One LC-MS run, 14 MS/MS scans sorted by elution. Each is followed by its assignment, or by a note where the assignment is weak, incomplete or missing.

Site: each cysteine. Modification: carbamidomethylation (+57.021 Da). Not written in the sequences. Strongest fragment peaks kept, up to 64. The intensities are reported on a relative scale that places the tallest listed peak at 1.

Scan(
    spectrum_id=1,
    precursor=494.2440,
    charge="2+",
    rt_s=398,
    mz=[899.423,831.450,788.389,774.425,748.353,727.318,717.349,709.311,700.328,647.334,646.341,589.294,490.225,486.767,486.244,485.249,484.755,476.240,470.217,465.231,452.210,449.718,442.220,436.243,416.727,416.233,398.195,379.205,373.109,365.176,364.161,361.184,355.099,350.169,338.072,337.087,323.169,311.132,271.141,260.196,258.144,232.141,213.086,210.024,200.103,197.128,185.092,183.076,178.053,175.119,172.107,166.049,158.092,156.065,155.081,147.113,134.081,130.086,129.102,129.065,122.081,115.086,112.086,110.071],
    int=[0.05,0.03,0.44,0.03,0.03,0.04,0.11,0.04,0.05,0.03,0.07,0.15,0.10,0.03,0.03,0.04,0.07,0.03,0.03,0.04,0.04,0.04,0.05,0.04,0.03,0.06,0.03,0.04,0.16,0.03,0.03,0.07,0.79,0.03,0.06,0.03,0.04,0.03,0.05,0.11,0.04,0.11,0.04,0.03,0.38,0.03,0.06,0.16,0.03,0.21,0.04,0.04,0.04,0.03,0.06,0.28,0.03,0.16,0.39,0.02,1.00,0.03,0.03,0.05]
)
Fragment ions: 112.086 is imm(R-NH3) | 158.092 is y1-NH3 | 172.107 is a2 | 175.119 is y1 | 183.076 is b2-NH3 | 200.103 is b2 | 271.141 is b3 | 361.184 is y3 | 449.718 is y8-H2O 2+ | 490.225 is y4 | 589.294 is y5 | 700.328 is y6-NH3 | 717.349 is y6 | 788.389 is y7 | 899.423 is y8-NH3
Possible peptides:
- AQAQVEADR [0.95]
Formula: C39H66N14O16
Theoretical neutral mass: 986.4781 Da
Measured neutral mass: 986.473 Da

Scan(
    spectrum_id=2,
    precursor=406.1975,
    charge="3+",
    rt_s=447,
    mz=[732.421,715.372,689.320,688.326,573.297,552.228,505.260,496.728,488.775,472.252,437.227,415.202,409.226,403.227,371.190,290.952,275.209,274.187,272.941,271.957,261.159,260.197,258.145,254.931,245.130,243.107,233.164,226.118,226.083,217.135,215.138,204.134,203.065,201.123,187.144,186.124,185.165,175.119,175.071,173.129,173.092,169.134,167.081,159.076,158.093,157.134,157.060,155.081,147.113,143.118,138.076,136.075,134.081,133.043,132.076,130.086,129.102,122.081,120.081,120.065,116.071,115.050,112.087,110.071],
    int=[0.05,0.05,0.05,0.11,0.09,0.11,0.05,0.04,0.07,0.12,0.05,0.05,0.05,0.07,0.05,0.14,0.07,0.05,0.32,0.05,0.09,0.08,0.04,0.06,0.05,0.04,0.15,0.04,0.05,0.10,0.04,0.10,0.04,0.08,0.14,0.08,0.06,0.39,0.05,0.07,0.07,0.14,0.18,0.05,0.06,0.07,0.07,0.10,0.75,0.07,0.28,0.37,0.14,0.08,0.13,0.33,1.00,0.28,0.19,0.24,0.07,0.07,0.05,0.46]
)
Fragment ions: none
Possible peptides: unidentified
Measured neutral mass: 1215.571 Da

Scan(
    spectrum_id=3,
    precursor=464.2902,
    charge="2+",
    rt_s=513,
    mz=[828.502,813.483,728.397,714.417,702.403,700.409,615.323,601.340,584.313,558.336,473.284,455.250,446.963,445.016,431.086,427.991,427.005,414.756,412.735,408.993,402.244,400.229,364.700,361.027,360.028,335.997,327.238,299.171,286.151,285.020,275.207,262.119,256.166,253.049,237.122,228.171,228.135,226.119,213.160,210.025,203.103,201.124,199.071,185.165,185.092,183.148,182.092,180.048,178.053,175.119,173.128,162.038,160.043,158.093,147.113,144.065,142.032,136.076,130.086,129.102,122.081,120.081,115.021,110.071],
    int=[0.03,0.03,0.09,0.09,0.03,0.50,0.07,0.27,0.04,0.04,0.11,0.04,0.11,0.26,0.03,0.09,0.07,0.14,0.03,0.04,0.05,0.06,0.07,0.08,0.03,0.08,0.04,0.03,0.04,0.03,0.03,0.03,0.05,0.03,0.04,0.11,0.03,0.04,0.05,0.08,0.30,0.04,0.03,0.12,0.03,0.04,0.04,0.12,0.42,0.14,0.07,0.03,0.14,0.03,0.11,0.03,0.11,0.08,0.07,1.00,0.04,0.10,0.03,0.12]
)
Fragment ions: 158.093 is y1-NH3 | 175.119 is y1 | 228.171 is b2 | 286.151 is y2-NH3 | 299.171 is internal VQA | 327.238 is b3 | 402.244 is y3 | 414.756 is y7 2+ | 473.284 is y4 | 584.313 is y5-NH3 | 601.340 is y5 | 700.409 is y6 | 828.502 is y7
Possible peptides:
- VKVQAVQR [0.95]
Formula: C40H74N14O11
Theoretical neutral mass: 926.5661 Da
Measured neutral mass: 926.566 Da

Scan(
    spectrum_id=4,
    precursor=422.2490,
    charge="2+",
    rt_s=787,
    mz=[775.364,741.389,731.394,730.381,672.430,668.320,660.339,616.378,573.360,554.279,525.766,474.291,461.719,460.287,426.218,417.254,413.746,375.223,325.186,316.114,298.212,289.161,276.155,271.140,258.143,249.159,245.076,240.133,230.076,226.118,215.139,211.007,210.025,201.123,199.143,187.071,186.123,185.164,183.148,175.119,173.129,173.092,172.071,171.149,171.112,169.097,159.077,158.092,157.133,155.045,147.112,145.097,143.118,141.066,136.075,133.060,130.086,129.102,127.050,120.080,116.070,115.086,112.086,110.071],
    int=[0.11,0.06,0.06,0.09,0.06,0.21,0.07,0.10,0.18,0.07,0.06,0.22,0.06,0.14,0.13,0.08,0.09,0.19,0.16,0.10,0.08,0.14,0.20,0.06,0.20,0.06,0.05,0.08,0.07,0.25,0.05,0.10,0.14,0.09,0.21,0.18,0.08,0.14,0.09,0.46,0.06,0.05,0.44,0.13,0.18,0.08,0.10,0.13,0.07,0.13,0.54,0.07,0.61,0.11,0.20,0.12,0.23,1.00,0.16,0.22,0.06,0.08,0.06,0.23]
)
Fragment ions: 129.102 is y1-H2O | 130.086 is y1-NH3 | 147.112 is y1 | 155.045 is b2-NH3 | 172.071 is b2 | 258.143 is y2-H2O | 271.140 is b3 | 276.155 is y2 | 298.212 is internal VVV | 375.223 is y3 | 474.291 is y4 | 573.360 is y5 | 672.430 is y6
Possible peptides:
- GNVVVVEK [0.95]
Formula: C37H66N10O12
Theoretical neutral mass: 842.4862 Da
Measured neutral mass: 842.483 Da

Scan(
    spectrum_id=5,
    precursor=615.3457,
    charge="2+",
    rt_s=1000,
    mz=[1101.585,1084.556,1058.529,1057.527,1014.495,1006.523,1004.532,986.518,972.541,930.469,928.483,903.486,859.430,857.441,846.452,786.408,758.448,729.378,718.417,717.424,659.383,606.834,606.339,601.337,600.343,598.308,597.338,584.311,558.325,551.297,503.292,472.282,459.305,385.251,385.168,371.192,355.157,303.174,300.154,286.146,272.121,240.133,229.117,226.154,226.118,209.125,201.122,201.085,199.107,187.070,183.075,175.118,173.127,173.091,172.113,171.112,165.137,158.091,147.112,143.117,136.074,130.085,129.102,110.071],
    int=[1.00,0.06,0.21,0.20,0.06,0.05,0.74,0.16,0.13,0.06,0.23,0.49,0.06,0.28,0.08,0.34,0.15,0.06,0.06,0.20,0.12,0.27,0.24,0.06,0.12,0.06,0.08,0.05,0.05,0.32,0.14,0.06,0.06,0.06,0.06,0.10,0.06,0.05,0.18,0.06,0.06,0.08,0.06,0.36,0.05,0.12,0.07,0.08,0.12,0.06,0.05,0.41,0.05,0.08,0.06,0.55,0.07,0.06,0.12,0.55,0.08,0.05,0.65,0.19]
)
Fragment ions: 158.091 is y1-NH3 | 173.127 is internal LS-CO | 175.118 is y1 | 187.070 is internal GE | 199.107 is internal PT | 201.122 is internal LS | 226.154 is b2 | 303.174 is y2 | 385.168 is internal PTGE | 503.292 is y4 | 551.297 is y10 2+ | 606.339 is parent-H2O 2+ | 606.834 is parent-NH3 2+ | 717.424 is y6 | 903.486 is y8 | 986.518 is y9-H2O | 1004.532 is y9 | 1084.556 is y10-NH3 | 1101.585 is y10
Possible peptides:
- KPTGETLSIQR [0.99]
Formula: C52H92N16O18
Theoretical neutral mass: 1228.6776 Da
Measured neutral mass: 1228.677 Da
Probably mixed in: AVEAAGEQSPIR, 2+, precursor 614.32. Ions: 171.112 is b2 | 300.154 is b3 | 371.192 is b4 | 600.343 is y5 | 786.408 is y7 | 857.441 is y8 | 928.483 is y9 | 1057.527 is y10

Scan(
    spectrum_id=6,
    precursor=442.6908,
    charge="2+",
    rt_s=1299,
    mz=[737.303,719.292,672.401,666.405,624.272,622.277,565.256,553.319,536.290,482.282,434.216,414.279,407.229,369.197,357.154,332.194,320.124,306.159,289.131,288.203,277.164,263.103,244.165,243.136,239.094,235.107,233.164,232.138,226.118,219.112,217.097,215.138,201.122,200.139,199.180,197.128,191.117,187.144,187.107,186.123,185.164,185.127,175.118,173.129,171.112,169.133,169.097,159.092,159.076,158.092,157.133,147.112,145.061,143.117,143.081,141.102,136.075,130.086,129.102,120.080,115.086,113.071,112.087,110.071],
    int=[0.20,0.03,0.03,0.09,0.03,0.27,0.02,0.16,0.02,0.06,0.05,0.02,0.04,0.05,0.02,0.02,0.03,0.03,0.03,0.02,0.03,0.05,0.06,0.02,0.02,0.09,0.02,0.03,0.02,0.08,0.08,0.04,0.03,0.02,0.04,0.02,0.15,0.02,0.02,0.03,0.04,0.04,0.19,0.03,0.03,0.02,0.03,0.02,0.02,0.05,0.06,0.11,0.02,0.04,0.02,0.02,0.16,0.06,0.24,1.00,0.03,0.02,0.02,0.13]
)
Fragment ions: 112.087 is imm(R-NH3) | 120.080 is imm(F) | 158.092 is y1-NH3 | 175.118 is y1 | 235.107 is a2 | 263.103 is b2 | 289.131 is y2-NH3 | 306.159 is y2 | 320.124 is b3 | 434.216 is y3 | 565.256 is y4 | 622.277 is y5 | 719.292 is y6-H2O | 737.303 is y6
Possible peptides:
- FDGMQMR [0.95]
Formula: C36H57N11O11S2
Theoretical neutral mass: 883.3680 Da
Measured neutral mass: 883.367 Da

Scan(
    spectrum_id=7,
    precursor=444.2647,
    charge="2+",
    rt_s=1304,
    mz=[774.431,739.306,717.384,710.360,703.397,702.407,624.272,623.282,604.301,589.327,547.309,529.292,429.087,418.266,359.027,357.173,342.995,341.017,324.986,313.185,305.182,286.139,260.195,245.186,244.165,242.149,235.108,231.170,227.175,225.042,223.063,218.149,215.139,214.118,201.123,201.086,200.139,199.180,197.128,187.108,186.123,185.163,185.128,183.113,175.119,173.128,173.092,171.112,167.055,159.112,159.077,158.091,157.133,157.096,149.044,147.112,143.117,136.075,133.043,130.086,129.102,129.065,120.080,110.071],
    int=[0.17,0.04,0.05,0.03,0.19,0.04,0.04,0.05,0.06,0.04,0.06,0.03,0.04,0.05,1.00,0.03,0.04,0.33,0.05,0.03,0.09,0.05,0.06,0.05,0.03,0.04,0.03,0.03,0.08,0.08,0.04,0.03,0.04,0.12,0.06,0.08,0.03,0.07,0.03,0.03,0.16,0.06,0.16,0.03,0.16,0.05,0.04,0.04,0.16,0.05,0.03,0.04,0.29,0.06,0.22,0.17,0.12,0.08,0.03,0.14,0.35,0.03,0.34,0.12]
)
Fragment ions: 129.102 is y1-H2O | 130.086 is y1-NH3 | 147.112 is y1 | 157.133 is a2 | 185.128 is b2 | 200.139 is y2-H2O | 201.123 is y2-NH3 | 218.149 is y2 | 242.149 is b3 | 286.139 is internal GVE | 305.182 is y3 | 357.173 is internal AGVE | 418.266 is y4 | 529.292 is y5-H2O | 547.309 is y5 | 703.397 is y7 | 774.431 is y8
Possible peptides:
- LAGVELSAK [0.99]
Formula: C39H70N10O13
Theoretical neutral mass: 886.5124 Da
Measured neutral mass: 886.515 Da

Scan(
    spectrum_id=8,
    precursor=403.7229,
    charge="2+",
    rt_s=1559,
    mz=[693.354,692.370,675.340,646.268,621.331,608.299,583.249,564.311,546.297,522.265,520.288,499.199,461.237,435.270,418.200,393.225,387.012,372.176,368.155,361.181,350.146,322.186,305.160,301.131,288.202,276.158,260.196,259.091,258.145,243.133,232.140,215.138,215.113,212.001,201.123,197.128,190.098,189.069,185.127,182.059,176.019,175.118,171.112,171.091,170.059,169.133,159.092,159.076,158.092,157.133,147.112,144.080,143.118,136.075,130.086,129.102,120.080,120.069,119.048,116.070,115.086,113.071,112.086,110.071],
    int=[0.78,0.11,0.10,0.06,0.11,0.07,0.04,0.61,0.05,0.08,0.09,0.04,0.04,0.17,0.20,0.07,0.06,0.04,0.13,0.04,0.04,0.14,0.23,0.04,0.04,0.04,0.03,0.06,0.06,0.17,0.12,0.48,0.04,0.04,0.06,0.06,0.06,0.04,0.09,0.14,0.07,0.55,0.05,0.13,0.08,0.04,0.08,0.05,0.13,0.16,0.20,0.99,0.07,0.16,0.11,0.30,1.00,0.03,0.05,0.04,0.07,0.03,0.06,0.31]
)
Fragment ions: 120.080 is imm(F) | 129.102 is y1-H2O | 130.086 is y1-NH3 | 147.112 is y1 | 215.138 is a2 | 243.133 is b2 | 564.311 is y5 | 675.340 is y6-H2O | 693.354 is y6
Possible peptides:
- IEGFVNK [0.40]
- LEVFGNK [0.25]
Another sequence also explains some of the peaks.
Measured neutral mass: 805.431 Da

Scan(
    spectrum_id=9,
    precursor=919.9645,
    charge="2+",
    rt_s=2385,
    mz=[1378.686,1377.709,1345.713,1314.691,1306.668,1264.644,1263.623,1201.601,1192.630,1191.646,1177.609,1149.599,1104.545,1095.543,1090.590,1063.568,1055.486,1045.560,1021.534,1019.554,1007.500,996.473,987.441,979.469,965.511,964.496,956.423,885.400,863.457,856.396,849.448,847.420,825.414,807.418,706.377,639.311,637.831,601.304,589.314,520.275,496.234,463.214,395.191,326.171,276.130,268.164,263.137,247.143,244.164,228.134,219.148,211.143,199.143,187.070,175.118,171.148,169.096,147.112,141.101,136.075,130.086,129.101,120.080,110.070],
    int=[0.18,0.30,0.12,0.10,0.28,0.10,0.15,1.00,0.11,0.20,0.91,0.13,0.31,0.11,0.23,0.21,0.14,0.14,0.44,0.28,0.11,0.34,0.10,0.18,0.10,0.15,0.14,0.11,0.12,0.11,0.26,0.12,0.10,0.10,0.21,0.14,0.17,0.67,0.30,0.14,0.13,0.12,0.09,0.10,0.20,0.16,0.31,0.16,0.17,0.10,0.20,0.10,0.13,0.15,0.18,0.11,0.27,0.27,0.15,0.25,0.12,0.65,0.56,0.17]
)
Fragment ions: 120.080 is imm(F) | 129.101 is y1-H2O | 130.086 is y1-NH3 | 136.075 is imm(Y) | 147.112 is y1 | 219.148 is a2 | 244.164 is y2 | 247.143 is b2 | 463.214 is b4 | 639.311 is y5 | 825.414 is y7 | 1021.534 is y9 | 1149.599 is y10 | 1263.623 is y11
Possible peptides:
- FVTDLNQPVSVYMTPK [0.90]
Formula: C84H131N19O25S
Theoretical neutral mass: 1837.9284 Da
Measured neutral mass: 1837.914 Da

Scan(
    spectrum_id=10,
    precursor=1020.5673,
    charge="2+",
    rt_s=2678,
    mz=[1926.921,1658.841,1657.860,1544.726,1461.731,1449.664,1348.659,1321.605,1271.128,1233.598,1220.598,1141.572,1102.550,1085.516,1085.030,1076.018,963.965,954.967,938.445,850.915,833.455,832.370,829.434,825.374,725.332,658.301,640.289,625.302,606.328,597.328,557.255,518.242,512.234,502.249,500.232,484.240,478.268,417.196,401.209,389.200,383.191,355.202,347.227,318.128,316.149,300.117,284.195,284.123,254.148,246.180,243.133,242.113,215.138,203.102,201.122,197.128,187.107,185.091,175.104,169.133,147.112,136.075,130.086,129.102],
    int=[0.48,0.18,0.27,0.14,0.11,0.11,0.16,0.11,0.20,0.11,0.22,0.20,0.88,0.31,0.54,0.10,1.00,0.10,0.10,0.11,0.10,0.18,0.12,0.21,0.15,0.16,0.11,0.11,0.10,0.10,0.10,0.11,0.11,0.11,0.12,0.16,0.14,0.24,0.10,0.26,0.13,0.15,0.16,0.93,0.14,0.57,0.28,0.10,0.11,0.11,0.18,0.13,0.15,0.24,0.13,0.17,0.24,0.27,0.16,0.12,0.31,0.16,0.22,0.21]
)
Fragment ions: 129.102 is y1-H2O | 130.086 is y1-NH3 | 147.112 is y1 | 284.195 is b3 | 829.434 is y15 2+ | 1348.659 is y12 | 1461.731 is y13 | 1657.860 is y15
Possible peptides:
- LGIVPVINENDTVVTSEIK [0.85]
Formula: C90H154N22O31
Theoretical neutral mass: 2039.1150 Da
Measured neutral mass: 2039.120 Da

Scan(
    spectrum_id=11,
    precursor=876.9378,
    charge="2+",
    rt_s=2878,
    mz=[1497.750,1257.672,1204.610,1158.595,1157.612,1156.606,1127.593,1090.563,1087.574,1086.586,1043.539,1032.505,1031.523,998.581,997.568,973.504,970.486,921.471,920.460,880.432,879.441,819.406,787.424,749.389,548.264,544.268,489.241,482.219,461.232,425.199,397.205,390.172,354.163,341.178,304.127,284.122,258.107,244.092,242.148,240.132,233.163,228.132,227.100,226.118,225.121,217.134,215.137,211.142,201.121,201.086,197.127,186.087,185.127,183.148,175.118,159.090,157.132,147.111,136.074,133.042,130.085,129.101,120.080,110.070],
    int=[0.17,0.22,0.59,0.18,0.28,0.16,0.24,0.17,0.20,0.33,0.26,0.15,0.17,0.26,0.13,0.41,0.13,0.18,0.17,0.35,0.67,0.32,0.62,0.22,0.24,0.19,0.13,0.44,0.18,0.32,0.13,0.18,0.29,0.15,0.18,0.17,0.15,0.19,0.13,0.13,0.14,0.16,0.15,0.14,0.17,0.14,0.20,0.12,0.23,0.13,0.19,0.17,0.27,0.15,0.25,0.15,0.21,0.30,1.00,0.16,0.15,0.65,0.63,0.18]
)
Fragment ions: none
Possible peptides: unknown
Measured neutral mass: 1751.861 Da

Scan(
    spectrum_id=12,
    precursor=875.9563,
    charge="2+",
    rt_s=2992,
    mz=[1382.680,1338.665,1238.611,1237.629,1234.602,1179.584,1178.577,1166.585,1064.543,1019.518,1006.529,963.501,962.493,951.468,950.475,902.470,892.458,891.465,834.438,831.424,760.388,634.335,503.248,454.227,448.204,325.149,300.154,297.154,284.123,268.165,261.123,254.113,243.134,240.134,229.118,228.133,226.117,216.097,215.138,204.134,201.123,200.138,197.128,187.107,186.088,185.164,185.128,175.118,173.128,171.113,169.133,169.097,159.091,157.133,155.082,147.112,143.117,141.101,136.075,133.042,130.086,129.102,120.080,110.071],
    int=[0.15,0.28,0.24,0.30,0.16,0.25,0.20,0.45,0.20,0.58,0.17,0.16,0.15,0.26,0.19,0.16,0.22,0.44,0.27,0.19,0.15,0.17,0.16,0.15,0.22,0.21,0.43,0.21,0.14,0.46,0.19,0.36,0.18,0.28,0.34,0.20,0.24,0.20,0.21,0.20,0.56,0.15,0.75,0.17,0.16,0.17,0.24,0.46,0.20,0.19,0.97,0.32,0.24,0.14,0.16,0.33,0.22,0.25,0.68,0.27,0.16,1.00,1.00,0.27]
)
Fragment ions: 120.080 is imm(F) | 175.118 is y1 | 186.088 is internal GAG | 201.123 is a2 | 226.117 is internal AGP | 229.118 is b2 | 300.154 is b3 | 834.438 is y8 | 891.465 is y9 | 962.493 is y10 | 963.501 is y10 isotope | 1019.518 is y11 | 1166.585 is y12 | 1237.629 is y13 | 1338.665 is y14
Possible peptides:
- DIALTAFGAGPGSFTGLR [0.99]
Formula: C79H123N21O24
Theoretical neutral mass: 1749.9050 Da
Measured neutral mass: 1749.898 Da

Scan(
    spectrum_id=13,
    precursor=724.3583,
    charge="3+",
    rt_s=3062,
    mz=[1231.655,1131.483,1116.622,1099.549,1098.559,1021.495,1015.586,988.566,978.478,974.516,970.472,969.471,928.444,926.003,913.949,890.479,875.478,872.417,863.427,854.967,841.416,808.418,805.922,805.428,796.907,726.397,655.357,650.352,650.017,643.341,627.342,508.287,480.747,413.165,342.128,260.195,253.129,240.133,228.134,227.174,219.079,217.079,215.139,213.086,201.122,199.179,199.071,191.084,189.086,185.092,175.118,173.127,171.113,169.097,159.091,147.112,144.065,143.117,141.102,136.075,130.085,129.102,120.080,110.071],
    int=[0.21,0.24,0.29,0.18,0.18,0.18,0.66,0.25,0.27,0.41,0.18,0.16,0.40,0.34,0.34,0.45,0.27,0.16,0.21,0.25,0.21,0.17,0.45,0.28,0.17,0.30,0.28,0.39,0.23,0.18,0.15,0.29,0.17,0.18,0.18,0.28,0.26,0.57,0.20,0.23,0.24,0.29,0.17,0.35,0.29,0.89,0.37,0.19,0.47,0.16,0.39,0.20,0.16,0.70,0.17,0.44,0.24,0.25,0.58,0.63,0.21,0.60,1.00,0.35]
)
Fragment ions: none
Possible peptides: none found
Measured neutral mass: 2170.053 Da

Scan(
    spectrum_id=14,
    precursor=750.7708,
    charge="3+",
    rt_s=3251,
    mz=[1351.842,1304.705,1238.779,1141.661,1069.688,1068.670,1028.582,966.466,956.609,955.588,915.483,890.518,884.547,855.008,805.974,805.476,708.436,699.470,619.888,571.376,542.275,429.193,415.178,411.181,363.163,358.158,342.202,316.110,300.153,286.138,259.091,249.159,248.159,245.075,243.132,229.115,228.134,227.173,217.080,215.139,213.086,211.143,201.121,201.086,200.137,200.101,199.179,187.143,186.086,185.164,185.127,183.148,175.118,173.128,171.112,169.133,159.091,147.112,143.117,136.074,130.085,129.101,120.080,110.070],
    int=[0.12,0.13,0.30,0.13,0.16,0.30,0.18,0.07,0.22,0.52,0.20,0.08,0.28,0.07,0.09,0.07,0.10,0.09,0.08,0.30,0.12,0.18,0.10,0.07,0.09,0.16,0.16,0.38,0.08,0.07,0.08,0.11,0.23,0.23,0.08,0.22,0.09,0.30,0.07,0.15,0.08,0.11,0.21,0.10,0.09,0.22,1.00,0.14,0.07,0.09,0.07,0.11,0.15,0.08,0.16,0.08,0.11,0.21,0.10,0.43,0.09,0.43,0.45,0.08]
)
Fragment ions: 129.101 is y1-H2O | 130.085 is y1-NH3 | 147.112 is y1 | 201.121 is a2 | 229.115 is b2 | 342.202 is b3 | 619.888 is y11 2+ | 805.974 is y14 2+ | 955.588 is y8 | 1068.670 is y9 | 1238.779 is y11
Possible peptides:
- LDLAINDRTGLLDIPELIKK [0.80]
Measured neutral mass: 2249.291 Da

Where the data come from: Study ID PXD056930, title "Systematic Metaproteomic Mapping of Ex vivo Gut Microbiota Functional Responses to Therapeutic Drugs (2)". Sample details: organism: human gut metagenome; material: feces (ex vivo cultured gut microbiota). The proteins had been digested by trypsin. Spectra were recorded on Orbitrap Exploris 480 using HCD fragmentation.